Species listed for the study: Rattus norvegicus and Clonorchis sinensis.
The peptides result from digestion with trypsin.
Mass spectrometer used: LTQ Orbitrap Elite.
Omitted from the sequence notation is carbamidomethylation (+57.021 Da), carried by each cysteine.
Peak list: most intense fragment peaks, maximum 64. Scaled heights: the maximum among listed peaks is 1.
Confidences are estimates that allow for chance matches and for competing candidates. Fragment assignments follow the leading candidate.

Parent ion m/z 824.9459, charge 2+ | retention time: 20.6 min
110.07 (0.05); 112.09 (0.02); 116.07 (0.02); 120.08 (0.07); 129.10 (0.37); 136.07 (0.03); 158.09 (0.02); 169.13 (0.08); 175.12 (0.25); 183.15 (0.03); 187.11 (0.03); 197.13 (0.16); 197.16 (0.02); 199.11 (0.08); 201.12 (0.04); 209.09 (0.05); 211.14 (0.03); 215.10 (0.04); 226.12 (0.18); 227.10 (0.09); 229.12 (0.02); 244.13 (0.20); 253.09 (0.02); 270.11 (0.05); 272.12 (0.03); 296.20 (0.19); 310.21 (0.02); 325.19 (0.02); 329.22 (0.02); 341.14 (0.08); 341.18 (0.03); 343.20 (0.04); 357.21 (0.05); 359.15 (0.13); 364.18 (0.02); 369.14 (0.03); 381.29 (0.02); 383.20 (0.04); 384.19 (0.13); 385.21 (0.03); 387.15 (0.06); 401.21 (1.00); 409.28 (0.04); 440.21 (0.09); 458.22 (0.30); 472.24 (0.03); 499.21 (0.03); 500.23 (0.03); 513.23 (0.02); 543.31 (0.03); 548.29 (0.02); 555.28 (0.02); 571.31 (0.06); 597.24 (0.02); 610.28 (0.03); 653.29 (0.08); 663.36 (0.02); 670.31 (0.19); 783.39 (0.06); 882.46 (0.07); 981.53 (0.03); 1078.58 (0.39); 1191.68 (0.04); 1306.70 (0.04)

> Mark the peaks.
y1 at 175.12, y3 at 401.21, y6 at 670.31, y7 at 783.39, y8 at 882.46, y9 at 981.53, y10 at 1078.58, y12 at 1306.70, b2 at 215.10, b3 at 343.20, b4 at 458.22, b5 at 571.31, y1-NH3 at 158.09, y3-H2O at 383.20, y3-NH3 at 384.19, y4-NH3 at 499.21, y6-NH3 at 653.29, b3-H2O at 325.19, b4-H2O at 440.21, a2 at 187.11, a5 at 543.31, int(PV-CO) at 169.13, int(LP-CO) at 183.15, int(PV) at 197.13, int(PE-CO) at 199.11, int(DL-CO) at 201.12, int(PE-H2O) at 209.09, int(LP) at 211.14, int(PE) at 227.10, int(DL) at 229.12, int(DK) at 244.13, int(PGD) at 270.11, int(PVV) at 296.20, int(LPV) at 310.21, int(KDL) at 357.21, int(DKD) at 359.15, int(LPVV) at 409.28, int(DKDL) at 472.24, R-NH3 immonium at 112.09

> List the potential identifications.
VDKDLPVVIPGDPER (99%)